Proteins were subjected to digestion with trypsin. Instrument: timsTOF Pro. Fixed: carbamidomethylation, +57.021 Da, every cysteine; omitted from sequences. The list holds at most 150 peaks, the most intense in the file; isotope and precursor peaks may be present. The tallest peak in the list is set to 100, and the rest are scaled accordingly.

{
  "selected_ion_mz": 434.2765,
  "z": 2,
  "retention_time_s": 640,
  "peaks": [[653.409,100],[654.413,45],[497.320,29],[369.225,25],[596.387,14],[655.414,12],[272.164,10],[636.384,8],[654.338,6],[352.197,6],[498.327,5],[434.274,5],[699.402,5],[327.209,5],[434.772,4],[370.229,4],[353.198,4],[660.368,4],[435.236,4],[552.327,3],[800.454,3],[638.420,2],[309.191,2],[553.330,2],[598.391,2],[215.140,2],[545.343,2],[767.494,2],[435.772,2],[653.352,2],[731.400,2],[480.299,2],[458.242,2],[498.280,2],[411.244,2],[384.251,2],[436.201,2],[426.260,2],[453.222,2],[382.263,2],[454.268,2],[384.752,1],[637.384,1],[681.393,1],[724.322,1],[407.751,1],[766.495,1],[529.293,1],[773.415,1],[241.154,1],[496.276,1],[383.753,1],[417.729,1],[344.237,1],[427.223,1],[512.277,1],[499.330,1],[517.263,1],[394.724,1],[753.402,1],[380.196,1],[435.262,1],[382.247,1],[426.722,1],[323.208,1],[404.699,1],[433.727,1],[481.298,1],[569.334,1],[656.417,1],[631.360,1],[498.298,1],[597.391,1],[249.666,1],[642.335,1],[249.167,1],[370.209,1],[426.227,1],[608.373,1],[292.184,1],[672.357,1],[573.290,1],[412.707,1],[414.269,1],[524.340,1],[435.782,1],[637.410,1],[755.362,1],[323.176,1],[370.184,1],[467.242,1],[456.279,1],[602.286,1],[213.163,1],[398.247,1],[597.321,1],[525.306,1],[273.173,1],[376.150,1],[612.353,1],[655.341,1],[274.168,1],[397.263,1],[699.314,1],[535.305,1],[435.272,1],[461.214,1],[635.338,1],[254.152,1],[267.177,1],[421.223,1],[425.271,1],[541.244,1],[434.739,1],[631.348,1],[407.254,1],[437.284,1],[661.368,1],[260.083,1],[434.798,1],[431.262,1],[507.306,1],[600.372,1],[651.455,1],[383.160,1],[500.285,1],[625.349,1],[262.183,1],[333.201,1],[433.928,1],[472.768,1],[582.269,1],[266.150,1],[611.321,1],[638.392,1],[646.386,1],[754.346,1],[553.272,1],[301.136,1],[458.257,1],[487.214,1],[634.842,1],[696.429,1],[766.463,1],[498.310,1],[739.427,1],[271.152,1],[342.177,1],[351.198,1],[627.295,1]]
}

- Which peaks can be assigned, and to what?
  369.225 y3, 497.320 y4, 249.167 y4²⁺, 653.409 y6, 327.209 y6²⁺, 766.495 y7, 383.753 y7²⁺, 215.140 b2, 272.164 b3, 352.197 y3-NH3, 480.299 y4-NH3, 636.384 y6-NH3, 254.152 b3-H2O, 425.271 precursor-H2O²⁺, 434.274 precursor²⁺, 323.208 int(KPP), 382.247 int(GVKP), 370.229 y3 M+1, 434.772 precursor²⁺ M+1, 481.298 y4-NH3 M+1, 637.384 y6-NH3 M+1, 638.392 y6-NH3 M+2, 654.413 y6 M+1, 655.414 y6 M+2, 656.417 y6 M+3

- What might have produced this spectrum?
  TIGVKPPR
Chance of being right: 0.99

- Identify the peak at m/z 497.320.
  m/z 497.320 = y4; the last 4 residues (KPPR), charge 1+.

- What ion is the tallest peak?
  The peak at m/z 653.409 is y6: the last 6 residues (GVKPPR), charge 1+.

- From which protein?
  vesicle-fusing ATPase (EDS130_LOCUS25539, A0A814WHL4, Adineta ricciae), residues 233 to 240; the same sequence is also encoded elsewhere (other genes: 20).